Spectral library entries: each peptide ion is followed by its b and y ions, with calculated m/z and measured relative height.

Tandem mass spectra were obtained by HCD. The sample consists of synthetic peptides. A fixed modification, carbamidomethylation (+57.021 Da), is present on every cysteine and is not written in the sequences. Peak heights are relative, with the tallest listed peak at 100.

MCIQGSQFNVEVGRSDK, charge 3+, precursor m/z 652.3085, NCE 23
{"mz": 147.113, "i": 4.2}(y1) {"mz": 292.078, "i": 58.3}(b2) {"mz": 405.162, "i": 14.6}(b3) {"mz": 533.221, "i": 6.2}(b4) {"mz": 562.294, "i": 4.2}(y5) {"mz": 575.796, "i": 2.1}(y10^2)
{"mz": 639.826, "i": 2.1}(y11^2) {"mz": 661.363, "i": 4.2}(y6) {"mz": 683.341, "i": 6.2}(y12^2) {"mz": 711.852, "i": 62.5}(y13^2) {"mz": 775.882, "i": 62.5}(y14^2) {"mz": 790.405, "i": 8.3}(y7)
{"mz": 832.424, "i": 100.0}(y15^2) {"mz": 912.439, "i": 27.1}(y16^2)

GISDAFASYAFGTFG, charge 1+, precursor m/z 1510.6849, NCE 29
{"mz": 223.108, "i": 23.3}(y2) {"mz": 373.172, "i": 19.8}(b4) {"mz": 381.177, "i": 15.1}(y4) {"mz": 444.209, "i": 31.4}(b5) {"mz": 528.245, "i": 57.0}(y5) {"mz": 591.277, "i": 69.8}(b6)
{"mz": 599.282, "i": 30.2}(y6) {"mz": 662.314, "i": 79.1}(b7) {"mz": 749.346, "i": 48.8}(b8) {"mz": 762.346, "i": 39.5}(y7) {"mz": 849.378, "i": 32.6}(y8) {"mz": 912.410, "i": 67.4}(b9)
{"mz": 983.447, "i": 100.0}(b10) {"mz": 1130.515, "i": 45.3}(b11)

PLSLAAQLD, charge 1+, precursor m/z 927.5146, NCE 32
{"mz": 211.144, "i": 44.0}(b2) {"mz": 298.176, "i": 100.0}(b3) {"mz": 411.260, "i": 49.0}(b4) {"mz": 482.297, "i": 74.0}(b5) {"mz": 553.334, "i": 46.0}(b6) {"mz": 681.393, "i": 49.0}(b7)
{"mz": 794.477, "i": 25.0}(b8)

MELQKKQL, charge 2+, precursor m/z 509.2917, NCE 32
{"mz": 260.160, "i": 16.9}(y2) {"mz": 261.090, "i": 100.0}(b2) {"mz": 374.174, "i": 9.2}(b3) {"mz": 379.250, "i": 33.8}(y6^2) {"mz": 443.771, "i": 12.3}(y7^2) {"mz": 516.350, "i": 12.3}(y4)
{"mz": 644.409, "i": 26.1}(y5) {"mz": 757.493, "i": 52.3}(y6) {"mz": 886.536, "i": 20.0}(y7)

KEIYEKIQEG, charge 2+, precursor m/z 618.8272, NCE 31
{"mz": 205.082, "i": 17.0}(y2) {"mz": 258.145, "i": 55.3}(b2) {"mz": 333.140, "i": 38.3}(y3) {"mz": 371.229, "i": 70.2}(b3) {"mz": 446.225, "i": 8.5}(y4) {"mz": 452.761, "i": 6.4}(b7^2)
{"mz": 516.790, "i": 23.4}(b8^2) {"mz": 534.292, "i": 59.6}(b4) {"mz": 574.320, "i": 42.5}(y5) {"mz": 581.311, "i": 38.3}(b9^2) {"mz": 663.335, "i": 59.6}(b5) {"mz": 703.362, "i": 48.9}(y6)
{"mz": 791.430, "i": 40.4}(b6) {"mz": 866.425, "i": 85.1}(y7) {"mz": 904.514, "i": 66.0}(b7) {"mz": 979.509, "i": 100.0}(y8) {"mz": 1032.572, "i": 25.5}(b8) {"mz": 1108.552, "i": 53.2}(y9)

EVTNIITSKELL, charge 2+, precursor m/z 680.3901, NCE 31
{"mz": 132.102, "i": 27.0}(y1) {"mz": 229.118, "i": 42.0}(b2) {"mz": 245.186, "i": 21.0}(y2) {"mz": 330.166, "i": 17.0}(b3) {"mz": 444.209, "i": 38.0}(b4) {"mz": 502.324, "i": 22.0}(y4)
{"mz": 557.293, "i": 40.0}(b5) {"mz": 558.301, "i": 9.0}(b10^2) {"mz": 589.356, "i": 37.0}(y5) {"mz": 670.377, "i": 9.0}(b6) {"mz": 690.403, "i": 78.0}(y6) {"mz": 771.425, "i": 4.0}(b7)
{"mz": 803.487, "i": 100.0}(y7) {"mz": 858.457, "i": 4.0}(b8) {"mz": 916.571, "i": 18.0}(y8) {"mz": 986.552, "i": 7.0}(b9) {"mz": 1030.614, "i": 14.0}(y9) {"mz": 1115.594, "i": 38.0}(b10)
{"mz": 1131.662, "i": 14.0}(y10) {"mz": 1228.678, "i": 7.0}(b11)

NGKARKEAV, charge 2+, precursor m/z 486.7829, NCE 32
{"mz": 118.086, "i": 21.0}(y1) {"mz": 172.072, "i": 9.0}(b2) {"mz": 189.123, "i": 25.0}(y2) {"mz": 300.167, "i": 3.0}(b3) {"mz": 328.204, "i": 6.0}(b6^2) {"mz": 392.725, "i": 30.0}(b7^2)
{"mz": 401.251, "i": 34.0}(y7^2) {"mz": 428.243, "i": 50.0}(b8^2) {"mz": 429.761, "i": 76.0}(y8^2) {"mz": 446.261, "i": 9.0}(y4) {"mz": 527.305, "i": 8.0}(b5) {"mz": 602.362, "i": 14.0}(y5)
{"mz": 655.400, "i": 15.0}(b6) {"mz": 673.399, "i": 100.0}(y6) {"mz": 784.442, "i": 13.0}(b7) {"mz": 801.494, "i": 21.0}(y7) {"mz": 855.480, "i": 4.0}(b8) {"mz": 858.516, "i": 15.0}(y8)